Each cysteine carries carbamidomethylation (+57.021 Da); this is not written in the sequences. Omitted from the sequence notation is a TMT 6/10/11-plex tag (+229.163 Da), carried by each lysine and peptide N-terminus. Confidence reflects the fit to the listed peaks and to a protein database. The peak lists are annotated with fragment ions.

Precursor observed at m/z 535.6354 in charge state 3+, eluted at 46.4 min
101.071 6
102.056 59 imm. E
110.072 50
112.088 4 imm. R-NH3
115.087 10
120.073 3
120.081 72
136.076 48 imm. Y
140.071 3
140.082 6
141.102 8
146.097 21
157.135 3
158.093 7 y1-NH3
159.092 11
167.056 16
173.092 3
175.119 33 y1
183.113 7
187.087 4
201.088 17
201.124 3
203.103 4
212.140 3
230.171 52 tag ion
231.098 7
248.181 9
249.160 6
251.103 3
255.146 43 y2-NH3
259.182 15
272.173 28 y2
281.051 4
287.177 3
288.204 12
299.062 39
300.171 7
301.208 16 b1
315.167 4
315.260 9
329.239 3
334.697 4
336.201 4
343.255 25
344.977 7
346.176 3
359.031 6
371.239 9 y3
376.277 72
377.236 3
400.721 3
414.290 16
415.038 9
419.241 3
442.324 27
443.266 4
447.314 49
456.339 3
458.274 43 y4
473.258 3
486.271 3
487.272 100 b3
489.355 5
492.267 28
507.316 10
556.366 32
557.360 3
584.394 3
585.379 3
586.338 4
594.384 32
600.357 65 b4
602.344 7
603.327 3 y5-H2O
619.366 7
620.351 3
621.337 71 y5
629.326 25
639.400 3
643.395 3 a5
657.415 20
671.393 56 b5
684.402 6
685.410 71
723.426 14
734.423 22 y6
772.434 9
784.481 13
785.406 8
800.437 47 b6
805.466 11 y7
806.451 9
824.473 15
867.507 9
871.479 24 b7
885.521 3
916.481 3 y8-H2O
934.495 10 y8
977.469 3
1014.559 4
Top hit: AADIAEALYSVPR [99%]
Elemental formula: C69[13C]4H118N17[15N]O22 | Calculated monoisotopic mass: 1603.8773 Da | Intensity explained: 44% | Precursor neutral mass: 1603.884 Da | Residues the ladder does not order: A2-D3

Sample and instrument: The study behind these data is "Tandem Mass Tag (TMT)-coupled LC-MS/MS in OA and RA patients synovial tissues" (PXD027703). Organism of origin: Homo sapiens. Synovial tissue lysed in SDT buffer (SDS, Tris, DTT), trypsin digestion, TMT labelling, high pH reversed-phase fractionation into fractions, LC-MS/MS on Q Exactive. Experimental condition: run type: fraction series; material: synovial tissue; mixed groups: rheumatoid arthritis pools and osteoarthritis pools; extract: high pH reversed-phase peptide fraction. Protein digestion was performed with trypsin. Acquisition details: instrument Q Exactive, fragmentation HCD.